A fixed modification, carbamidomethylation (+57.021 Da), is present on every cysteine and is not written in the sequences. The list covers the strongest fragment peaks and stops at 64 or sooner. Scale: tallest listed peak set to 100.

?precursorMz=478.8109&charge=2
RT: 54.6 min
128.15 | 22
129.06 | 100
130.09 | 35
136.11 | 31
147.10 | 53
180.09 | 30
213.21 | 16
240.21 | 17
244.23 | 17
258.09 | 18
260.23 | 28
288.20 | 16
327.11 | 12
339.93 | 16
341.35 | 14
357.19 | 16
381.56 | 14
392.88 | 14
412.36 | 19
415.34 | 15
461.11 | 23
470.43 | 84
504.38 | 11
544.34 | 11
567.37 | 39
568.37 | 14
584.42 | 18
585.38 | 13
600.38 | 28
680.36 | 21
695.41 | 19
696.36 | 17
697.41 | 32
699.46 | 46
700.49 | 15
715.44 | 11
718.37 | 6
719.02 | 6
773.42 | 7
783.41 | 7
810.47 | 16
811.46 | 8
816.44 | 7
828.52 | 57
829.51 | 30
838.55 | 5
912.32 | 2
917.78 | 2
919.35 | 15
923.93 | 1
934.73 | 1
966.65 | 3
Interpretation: KEVLNILK
Match probability: 99%
PTMs: none; Formula: C44H81N11O12; Explained intensity: 48%; Cleavages seen: 7 of 7; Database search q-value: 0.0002; Protein's organism: Danio rerio; Observed mass: 955.607 Da
Peak assignments: y1-H2O (129.06), y1 (147.10), b2-H2O (240.21), y4++ (244.23), b2 (258.09), y2 (260.23), b3 (357.19), b5 (584.42), y5 (600.38), b6-NH3 (680.36), b6 (697.41), y6 (699.46), y6 isotope (700.49), b7 (810.47), y7 (828.52), y7 isotope (829.51)

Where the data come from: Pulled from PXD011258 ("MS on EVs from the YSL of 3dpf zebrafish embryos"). This one is from Danio rerio. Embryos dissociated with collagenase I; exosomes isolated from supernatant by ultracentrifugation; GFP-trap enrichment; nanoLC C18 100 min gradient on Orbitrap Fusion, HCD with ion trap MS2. Sample conditions: material: extracellular vesicles. Enzymatic digestion was performed using trypsin. Spectra from LTQ Orbitrap, fragmentation method HCD. The fragment scans are low resolution (about ±0.5 m/z).